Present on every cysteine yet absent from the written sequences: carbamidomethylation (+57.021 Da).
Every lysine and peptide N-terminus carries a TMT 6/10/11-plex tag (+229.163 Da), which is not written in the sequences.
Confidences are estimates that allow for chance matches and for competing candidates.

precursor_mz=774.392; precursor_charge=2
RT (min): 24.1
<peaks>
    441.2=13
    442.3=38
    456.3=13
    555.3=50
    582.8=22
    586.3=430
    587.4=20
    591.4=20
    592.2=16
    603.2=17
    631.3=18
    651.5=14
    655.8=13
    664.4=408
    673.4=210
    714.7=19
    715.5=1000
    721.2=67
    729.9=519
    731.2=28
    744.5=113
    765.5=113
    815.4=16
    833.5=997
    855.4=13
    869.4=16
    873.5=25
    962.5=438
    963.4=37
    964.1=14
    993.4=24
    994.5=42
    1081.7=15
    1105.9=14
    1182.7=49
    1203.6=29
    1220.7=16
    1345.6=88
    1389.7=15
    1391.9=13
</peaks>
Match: DAGIEPGPDTYLA - firm
Calculated monoisotopic mass: 1546.7718 Da
Share of listed intensity explained: 64%
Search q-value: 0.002
Neutral mass: 1546.769 Da
Termini: one end was not made by the enzyme
Residues the ladder does not order: A2-I4, P6-T10, L12-A13
Peak labels: 586.3 is b4+, 587.4 is b4+ isotope, 715.5 is b5+, 765.5 is p-H2O++, 833.5 is y8+, 962.5 is y9+, 963.4 is y9+ isotope, 1182.7 is b10+, 1203.6 is y12+, 1345.6 is b11+

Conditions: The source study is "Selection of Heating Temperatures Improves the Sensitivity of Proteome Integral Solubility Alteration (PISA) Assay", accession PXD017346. The material is from Homo sapiens. The sample: material: cell line lysate. Proteins were cut into peptides with trypsin. Fragmentation by CID; spectra measured on Orbitrap Fusion. Expect fragment mass errors of up to 0.5 m/z.